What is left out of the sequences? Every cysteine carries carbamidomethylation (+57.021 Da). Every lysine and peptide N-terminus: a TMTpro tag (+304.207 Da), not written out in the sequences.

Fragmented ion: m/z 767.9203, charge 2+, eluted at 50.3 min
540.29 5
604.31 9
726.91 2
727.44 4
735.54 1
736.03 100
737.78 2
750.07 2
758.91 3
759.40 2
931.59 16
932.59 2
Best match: LLREDAPGGM[Oxidation]R (possible, 55%)
Fragment matches: 604.31 y6, 931.59 b5, 758.91 parent-H2O 2+, 932.59 b5 13C

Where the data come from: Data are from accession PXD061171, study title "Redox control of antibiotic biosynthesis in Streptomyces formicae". Origin (species): Streptomyces formicae. Sample details: material: whole-cell biomass; medium: SFM agar; time: 5 days growth. The digest was prepared with trypsin. Mass spectrometer: Orbitrap Eclipse. Fragmentation method: CID. Expect fragment mass errors of up to 0.5 m/z.